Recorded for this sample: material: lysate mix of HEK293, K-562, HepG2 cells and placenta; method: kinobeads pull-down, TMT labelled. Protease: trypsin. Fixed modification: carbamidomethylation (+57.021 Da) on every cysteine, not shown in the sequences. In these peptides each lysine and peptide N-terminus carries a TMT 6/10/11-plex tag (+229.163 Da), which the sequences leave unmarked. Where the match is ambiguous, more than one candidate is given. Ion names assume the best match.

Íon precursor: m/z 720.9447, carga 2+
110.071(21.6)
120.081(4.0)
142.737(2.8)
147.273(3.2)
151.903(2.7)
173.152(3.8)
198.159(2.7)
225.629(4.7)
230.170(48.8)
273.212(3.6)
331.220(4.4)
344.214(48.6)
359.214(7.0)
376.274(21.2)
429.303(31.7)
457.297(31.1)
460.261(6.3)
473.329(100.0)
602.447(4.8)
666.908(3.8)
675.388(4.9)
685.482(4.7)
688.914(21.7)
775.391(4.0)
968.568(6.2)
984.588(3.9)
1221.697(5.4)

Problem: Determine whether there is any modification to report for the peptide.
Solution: The answer is no.

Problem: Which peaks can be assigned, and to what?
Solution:
mz,ion
376.274,y1
473.329,y2
675.388,y4
984.588,y7
344.214,b1
457.297,b2
968.568,b7
429.303,a2
230.170,tag ion

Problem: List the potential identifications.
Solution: NIPLVSDPK (confidence 0.99)

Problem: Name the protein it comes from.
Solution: Peroxiredoxin-1 (PRDX1, Q06830), residues 101 to 109.

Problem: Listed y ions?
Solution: y1, y2, y4 and y7.

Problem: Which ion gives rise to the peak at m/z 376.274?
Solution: m/z 376.274 represents y1, namely the last residue (K), charge 1+.

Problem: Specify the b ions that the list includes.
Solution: b1, b2 and b7.